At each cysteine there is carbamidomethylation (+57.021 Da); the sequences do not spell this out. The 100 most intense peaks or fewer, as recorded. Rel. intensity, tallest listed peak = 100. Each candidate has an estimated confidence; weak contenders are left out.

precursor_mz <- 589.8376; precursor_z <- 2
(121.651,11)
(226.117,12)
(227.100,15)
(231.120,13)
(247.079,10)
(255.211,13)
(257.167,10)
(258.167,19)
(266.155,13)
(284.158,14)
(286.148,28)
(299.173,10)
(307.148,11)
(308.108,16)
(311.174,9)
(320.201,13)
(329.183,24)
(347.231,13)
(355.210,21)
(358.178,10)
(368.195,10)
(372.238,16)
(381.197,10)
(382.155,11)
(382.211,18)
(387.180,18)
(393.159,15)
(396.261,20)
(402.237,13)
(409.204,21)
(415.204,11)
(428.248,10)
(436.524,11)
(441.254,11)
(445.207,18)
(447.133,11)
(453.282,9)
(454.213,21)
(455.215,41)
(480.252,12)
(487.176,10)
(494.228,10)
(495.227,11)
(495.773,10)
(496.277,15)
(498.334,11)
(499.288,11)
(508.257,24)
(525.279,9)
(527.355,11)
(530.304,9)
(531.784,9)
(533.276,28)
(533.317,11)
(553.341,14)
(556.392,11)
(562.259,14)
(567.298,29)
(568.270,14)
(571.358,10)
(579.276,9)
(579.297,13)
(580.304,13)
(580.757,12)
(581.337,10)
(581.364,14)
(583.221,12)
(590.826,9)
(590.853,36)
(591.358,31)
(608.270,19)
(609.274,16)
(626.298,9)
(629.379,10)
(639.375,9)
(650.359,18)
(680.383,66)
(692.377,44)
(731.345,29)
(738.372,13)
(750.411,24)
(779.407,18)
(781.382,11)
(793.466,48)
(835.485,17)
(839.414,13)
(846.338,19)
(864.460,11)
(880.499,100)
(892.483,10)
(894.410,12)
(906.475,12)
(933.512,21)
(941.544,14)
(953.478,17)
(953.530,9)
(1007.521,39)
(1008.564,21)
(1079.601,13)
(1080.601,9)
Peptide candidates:
  VAQSILLFCK: high
Share of listed intensity explained: 25%
Marked peaks:
  307.148 y2+
  454.213 y3+
  567.298 y4+
  680.383 y5+
  793.466 y6+
  880.499 y7+
  1008.564 y8+
  1079.601 y9+
  299.173 b3+
  499.288 b5+
  495.773 y8-H2O++
  496.277 y8-NH3++
  531.784 y9-NH3++
  368.195 b4-H2O+
  311.174 int(QSI-H2O)
  329.183 int(QSI)
  1080.601 y9+ isotope

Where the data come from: The sample was digested using trypsin. Analysis was carried out on timsTOF Pro.